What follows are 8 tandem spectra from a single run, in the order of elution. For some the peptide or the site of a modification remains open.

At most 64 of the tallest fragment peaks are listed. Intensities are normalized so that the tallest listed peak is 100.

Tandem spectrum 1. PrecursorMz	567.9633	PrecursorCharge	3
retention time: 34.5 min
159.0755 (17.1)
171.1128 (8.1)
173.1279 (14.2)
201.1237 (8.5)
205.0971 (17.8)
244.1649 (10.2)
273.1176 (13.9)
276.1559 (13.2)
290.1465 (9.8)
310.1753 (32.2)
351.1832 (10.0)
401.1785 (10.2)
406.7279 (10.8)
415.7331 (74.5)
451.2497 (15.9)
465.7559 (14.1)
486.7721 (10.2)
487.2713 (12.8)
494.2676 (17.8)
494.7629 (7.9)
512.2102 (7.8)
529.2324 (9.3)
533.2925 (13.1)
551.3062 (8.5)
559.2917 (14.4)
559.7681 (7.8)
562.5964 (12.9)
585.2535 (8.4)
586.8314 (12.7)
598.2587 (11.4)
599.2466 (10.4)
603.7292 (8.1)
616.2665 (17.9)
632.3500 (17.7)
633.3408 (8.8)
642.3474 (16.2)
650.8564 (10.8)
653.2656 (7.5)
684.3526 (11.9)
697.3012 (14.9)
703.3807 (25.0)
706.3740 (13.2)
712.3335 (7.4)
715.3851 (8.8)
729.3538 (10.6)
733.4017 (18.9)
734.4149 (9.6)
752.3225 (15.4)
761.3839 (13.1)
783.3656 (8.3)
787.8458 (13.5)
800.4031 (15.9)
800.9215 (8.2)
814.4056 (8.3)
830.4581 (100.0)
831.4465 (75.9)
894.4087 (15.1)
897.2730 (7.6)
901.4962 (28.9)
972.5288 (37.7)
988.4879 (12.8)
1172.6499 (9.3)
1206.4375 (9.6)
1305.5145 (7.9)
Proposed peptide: TGNQQSIAAPTVKEEK isolated at M+1 (confident)
PTMs: none | Calculated monoisotopic mass: 1699.8741 Da | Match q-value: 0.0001
Peak labels:
  159.0755 b2
  173.1279 int. SI-CO
  201.1237 int. SI
  273.1176 b3
  276.1559 y2
  401.1785 b4
  406.7279 y7-H2O(2+)
  415.7331 y7(2+)
  451.2497 y8(2+)
  486.7721 y9(2+)
  487.2713 y9(2+) M+1
  512.2102 b5-NH3
  529.2324 b5
  533.2925 y4
  586.8314 y11(2+)
  598.2587 b6-H2O
  599.2466 b6-NH3
  616.2665 b6
  632.3500 y5
  642.3474 y12-NH3(2+)
  650.8564 y12(2+)
  684.3526 int. PTVKEE
  706.3740 y13-NH3(2+)
  712.3335 b7-NH3
  715.3851 y6-H2O
  729.3538 b7
  733.4017 y6
  783.3656 b8-NH3
  800.4031 b8
  830.4581 y7
  901.4962 y8
  972.5288 y9
  1172.6499 y11

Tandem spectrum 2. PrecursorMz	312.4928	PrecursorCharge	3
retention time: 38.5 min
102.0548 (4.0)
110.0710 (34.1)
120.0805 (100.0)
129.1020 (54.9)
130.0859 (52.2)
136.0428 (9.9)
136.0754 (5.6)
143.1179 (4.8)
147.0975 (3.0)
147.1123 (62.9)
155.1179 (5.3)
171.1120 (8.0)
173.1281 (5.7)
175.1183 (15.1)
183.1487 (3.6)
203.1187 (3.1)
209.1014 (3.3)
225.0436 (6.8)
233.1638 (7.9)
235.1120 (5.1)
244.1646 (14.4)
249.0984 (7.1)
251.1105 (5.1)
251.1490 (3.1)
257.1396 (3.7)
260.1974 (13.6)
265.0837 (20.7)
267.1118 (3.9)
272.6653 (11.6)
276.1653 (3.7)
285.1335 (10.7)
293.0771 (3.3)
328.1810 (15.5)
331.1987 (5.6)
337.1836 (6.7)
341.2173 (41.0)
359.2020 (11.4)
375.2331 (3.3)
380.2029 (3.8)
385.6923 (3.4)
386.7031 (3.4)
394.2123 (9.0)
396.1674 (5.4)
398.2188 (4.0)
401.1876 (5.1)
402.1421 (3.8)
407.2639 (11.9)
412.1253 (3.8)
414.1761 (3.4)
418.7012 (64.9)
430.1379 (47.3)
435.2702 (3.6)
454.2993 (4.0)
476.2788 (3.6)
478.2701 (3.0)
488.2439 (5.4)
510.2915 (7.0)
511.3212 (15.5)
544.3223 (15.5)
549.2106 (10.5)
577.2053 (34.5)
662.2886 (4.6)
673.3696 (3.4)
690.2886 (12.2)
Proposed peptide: VM[+31.9898]EHFIK (probable)
PTMs: dioxidation on M2 | Calculated monoisotopic mass: 934.4582 Da | Mass error: -1.8 ppm | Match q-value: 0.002
Peak labels:
  102.0548 immonium E
  110.0710 immonium H
  120.0805 immonium F
  129.1020 y1-H2O
  130.0859 y1-NH3
  147.1123 y1
  235.1120 a2
  257.1396 int. HF-CO
  260.1974 y2
  265.0837 int. M[+31.9898]E-CO
  272.6653 y4(2+)
  285.1335 int. HF
  293.0771 int. M[+31.9898]E
  328.1810 y5-H2O(2+)
  337.1836 y5(2+)
  396.1674 int. EHF-H2O
  398.2188 int. HFI
  407.2639 y3
  412.1253 int. M[+31.9898]EH-H2O
  414.1761 int. EHF
  418.7012 y6(2+)
  430.1379 int. M[+31.9898]EH
  544.3223 y4
  577.2053 int. M[+31.9898]EHF
  673.3696 y5

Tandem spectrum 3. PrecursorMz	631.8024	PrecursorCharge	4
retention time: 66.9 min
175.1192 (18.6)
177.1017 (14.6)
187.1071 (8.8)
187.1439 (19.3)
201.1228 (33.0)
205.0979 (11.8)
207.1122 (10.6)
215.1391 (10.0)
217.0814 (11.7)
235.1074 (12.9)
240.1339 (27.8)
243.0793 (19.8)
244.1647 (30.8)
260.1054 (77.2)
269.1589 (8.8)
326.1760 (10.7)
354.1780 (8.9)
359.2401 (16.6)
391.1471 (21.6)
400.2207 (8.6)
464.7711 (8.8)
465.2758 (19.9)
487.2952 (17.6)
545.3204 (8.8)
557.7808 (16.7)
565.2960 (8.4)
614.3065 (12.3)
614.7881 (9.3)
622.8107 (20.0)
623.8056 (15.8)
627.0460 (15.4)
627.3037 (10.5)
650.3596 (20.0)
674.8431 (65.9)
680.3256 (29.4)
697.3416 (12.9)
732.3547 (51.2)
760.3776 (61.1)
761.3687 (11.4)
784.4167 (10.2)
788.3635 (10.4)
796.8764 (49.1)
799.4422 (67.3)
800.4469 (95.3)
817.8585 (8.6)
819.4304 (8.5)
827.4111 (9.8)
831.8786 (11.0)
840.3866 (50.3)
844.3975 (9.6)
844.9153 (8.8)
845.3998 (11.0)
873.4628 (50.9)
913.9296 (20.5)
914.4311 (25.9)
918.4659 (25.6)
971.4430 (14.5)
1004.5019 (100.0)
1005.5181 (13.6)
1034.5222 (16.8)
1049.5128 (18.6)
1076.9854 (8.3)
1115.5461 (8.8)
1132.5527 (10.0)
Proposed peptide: QDKPIDFSEDTRPSPC[+57.0215]YQLAR isolated at M+1 (confident)
PTMs: carbamidomethylation on C16 | Calculated monoisotopic mass: 2522.1860 Da | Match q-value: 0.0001
Peak labels:
  175.1192 y1
  354.1780 b3-H2O
  359.2401 y3
  487.2952 y4
  565.2960 b5-NH3
  627.0460 prec-H2O(4+)
  627.3037 prec-NH3(4+)
  650.3596 y5
  674.8431 y11(2+)
  680.3256 b6-NH3
  697.3416 b6
  732.3547 y12(2+)
  788.3635 y13-NH3(2+)
  796.8764 y13(2+)
  831.8786 y14-NH3(2+)
  840.3866 y14(2+)
  913.9296 y15(2+)
  914.4311 b8-NH3
  971.4430 y16(2+)

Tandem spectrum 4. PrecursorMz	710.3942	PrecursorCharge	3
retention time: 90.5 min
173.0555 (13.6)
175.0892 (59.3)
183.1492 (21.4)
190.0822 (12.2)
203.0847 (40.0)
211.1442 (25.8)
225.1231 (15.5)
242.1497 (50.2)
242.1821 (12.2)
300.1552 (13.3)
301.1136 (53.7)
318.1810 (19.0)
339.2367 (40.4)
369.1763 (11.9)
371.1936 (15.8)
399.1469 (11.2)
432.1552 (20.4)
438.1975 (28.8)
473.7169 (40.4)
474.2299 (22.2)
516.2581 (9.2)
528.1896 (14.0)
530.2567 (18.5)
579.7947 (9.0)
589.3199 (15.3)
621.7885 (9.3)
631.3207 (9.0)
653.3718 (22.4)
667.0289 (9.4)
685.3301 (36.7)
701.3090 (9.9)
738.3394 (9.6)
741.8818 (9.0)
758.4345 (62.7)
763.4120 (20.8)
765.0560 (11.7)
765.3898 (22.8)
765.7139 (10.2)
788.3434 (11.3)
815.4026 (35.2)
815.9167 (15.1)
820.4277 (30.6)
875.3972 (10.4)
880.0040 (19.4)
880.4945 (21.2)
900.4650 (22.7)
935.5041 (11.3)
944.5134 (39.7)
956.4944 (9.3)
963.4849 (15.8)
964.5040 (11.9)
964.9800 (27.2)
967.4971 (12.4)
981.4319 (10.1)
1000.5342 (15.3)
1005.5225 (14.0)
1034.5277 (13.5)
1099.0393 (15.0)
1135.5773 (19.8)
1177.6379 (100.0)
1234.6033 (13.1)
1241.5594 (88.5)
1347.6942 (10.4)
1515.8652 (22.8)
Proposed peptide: IQESGVPLKPLFGPGYTGIR (probable)
PTMs: none | Calculated monoisotopic mass: 2128.1681 Da | Mass error: -3.4 ppm | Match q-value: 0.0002 | Termini: one end was not made by the enzyme
Peak labels:
  225.1231 b2-NH3
  242.1497 b2
  318.1810 int. LFG
  339.2367 int. PLK
  371.1936 b3
  589.3199 y11(2+)
  653.3718 y12(2+)
  758.4345 y14(2+)
  763.4120 y7
  820.4277 y8
  880.0040 y17(2+)
  935.5041 b9-NH3
  944.5134 y18(2+)
  967.4971 y9
  1177.6379 y11
  1515.8652 y14

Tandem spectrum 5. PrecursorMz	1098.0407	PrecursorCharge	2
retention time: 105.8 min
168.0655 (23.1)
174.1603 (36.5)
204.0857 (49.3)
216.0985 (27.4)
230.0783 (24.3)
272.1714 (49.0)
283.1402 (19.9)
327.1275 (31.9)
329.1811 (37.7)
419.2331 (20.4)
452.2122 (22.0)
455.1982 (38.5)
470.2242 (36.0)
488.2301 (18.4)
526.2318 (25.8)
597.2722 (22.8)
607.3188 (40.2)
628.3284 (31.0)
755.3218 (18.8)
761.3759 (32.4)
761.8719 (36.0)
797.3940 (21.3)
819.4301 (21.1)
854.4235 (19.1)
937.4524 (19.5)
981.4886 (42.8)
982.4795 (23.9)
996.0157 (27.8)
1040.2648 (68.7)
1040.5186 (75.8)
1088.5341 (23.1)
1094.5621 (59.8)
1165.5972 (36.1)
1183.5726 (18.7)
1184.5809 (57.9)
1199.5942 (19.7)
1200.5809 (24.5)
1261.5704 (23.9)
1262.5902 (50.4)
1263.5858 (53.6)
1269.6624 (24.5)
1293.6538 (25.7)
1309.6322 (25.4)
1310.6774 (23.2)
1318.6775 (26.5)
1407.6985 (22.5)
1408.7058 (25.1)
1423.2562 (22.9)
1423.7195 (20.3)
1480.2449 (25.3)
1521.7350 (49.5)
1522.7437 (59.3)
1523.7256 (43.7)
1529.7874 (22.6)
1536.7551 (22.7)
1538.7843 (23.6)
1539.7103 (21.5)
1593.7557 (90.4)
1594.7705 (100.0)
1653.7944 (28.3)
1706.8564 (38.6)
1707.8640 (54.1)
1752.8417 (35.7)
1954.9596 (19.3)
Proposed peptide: EATSVLGENQALC[+57.0215]TITSFPR isolated at M+1 (confident)
PTMs: carbamidomethylation on C13 | Calculated monoisotopic mass: 2193.0736 Da | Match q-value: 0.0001
Peak labels:
  272.1714 y2
  419.2331 y3
  470.2242 b5-H2O
  488.2301 b5
  607.3188 y5
  797.3940 y14(2+)
  981.4886 y8
  1088.5341 prec-H2O(2+)
  1094.5621 y9
  1165.5972 y10
  1293.6538 y11
  1407.6985 y12
  1408.7058 y12 M+1
  1536.7551 y13
  1593.7557 y14
  1594.7705 y14 M+1
  1706.8564 y15
  1707.8640 y15 M+1

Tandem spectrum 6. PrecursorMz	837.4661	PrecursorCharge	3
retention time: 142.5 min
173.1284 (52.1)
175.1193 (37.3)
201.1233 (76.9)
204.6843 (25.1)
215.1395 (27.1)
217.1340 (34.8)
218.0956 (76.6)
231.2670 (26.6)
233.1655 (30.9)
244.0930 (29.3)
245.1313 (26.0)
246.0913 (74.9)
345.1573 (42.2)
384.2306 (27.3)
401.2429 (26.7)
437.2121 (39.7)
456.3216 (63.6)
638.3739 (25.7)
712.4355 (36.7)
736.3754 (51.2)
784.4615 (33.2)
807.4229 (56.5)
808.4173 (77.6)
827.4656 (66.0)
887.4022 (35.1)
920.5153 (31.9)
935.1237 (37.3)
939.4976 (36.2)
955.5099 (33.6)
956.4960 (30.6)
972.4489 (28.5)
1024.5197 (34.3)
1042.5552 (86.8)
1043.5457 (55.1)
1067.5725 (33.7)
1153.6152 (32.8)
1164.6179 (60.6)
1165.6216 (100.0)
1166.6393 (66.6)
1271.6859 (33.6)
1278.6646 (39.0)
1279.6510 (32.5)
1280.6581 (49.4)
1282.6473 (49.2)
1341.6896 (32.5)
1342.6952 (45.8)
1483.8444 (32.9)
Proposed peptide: SLVTLGNVISALADLSQDAANPLVK isolated at M+1 (probable)
PTMs: none | Calculated monoisotopic mass: 2508.3799 Da | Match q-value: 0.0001
Peak labels:
  173.1284 a2
  201.1233 b2
  401.2429 b4
  456.3216 y4
  712.4355 y7
  784.4615 b8
  827.4656 y8
  955.5099 y9
  1042.5552 y10
  1341.6896 y13
  1342.6952 y13 M+1

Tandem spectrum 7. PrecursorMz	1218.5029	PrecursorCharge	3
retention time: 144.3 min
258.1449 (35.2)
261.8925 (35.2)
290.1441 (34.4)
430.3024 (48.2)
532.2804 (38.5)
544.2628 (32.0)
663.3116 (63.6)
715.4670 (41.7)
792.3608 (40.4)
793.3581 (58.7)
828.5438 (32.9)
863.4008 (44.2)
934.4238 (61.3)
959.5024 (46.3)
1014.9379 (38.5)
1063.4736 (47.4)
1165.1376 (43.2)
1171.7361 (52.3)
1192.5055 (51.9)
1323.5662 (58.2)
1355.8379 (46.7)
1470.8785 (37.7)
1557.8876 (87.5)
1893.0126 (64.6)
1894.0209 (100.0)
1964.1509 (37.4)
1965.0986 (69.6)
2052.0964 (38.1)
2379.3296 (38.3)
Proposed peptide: AGIIEEM[+15.9949]LEDTFESMDDQEEMEEAAEMEIDR isolated at M+2 (possible); AGIIEEMLEDTFESM[+15.9949]DDQEEMEEAAEMEIDR isolated at M+2 (unlikely)
Peak labels for the leading candidate:
  290.1441 y2
  532.2804 y4
  663.3116 y5
  792.3608 y6
  793.3581 y6 M+1
  863.4008 y7
  934.4238 y8
  1063.4736 y9
  1192.5055 y10
  1323.5662 y11

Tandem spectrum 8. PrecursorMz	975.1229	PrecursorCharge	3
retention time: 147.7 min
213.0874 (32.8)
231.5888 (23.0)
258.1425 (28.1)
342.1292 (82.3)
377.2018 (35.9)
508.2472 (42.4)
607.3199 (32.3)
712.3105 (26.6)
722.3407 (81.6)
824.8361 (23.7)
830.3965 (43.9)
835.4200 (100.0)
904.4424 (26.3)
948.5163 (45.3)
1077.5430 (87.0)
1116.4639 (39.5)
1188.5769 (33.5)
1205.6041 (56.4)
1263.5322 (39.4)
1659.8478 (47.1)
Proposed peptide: VLYMDAMEYFPDELQEILDVMTEK isolated at M+1 (probable)
PTMs: none | Calculated monoisotopic mass: 2921.3425 Da | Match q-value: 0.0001
Peak labels:
  213.0874 int. PD
  258.1425 y2-H2O
  342.1292 int. PDE
  377.2018 y3
  508.2472 y4
  607.3199 y5
  712.3105 int. PDELQE
  722.3407 y6
  830.3965 y14(2+)
  835.4200 y7
  948.5163 y8
  1077.5430 y9
  1116.4639 b9
  1188.5769 y10-NH3
  1205.6041 y10
  1263.5322 b10

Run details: The sample originates from Cricetulus griseus. Sample conditions: strain: CHO-K1 (monoclonal antibody producing); material: cells; medium: SFM-II; treatment: temperature shift to 31 °C. Protease used: trypsin. The instrument in this experiment was Orbitrap Eclipse; ions were fragmented by HCD.